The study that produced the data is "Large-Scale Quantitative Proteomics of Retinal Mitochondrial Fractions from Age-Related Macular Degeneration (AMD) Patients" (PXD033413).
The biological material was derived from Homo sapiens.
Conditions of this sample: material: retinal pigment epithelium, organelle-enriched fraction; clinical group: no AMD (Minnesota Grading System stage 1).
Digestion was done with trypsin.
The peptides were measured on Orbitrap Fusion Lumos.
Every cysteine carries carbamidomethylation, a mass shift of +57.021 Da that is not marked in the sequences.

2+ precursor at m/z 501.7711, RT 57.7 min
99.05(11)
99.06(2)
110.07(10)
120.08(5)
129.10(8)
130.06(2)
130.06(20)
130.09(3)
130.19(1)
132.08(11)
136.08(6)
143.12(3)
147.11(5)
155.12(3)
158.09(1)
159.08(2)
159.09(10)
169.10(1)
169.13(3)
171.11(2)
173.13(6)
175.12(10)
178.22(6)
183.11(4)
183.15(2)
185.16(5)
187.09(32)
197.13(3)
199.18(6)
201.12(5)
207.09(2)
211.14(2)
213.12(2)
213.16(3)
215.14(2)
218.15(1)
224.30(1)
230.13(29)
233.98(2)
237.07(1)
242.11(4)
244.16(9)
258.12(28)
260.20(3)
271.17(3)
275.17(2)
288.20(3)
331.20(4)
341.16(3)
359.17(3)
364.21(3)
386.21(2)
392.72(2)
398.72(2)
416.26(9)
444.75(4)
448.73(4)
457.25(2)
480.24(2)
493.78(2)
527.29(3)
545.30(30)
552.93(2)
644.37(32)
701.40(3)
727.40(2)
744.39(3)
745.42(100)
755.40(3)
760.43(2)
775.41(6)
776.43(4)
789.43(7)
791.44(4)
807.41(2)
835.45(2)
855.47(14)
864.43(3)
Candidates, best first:
#1 AWTVEQLR (firm, 99%)
Modifications: none
Share of listed intensity explained: 52%
Cleavages seen: 6 of 7
Protein match: Peptidyl-prolyl cis-trans isomerase FKBP3 (FKBP3, Q00688)
Residues: 9-16
Taxon: Homo sapiens
Measured neutral mass: 1001.528 Da
Residues the ladder does not order: A1-W2
Peak assignments:
158.09 y1-NH3
159.09 imm W
173.13 internal-TV-CO
175.12 y1
183.11 internal-TV-H2O
201.12 internal-TV
230.13 a2
258.12 b2
271.17 y2-NH3
288.20 y2
341.16 b3-H2O
359.17 b3
364.21 y6-H2O++
416.26 y3
457.25 y7-H2O++
527.29 y4-H2O
545.30 y4
644.37 y5
745.42 y6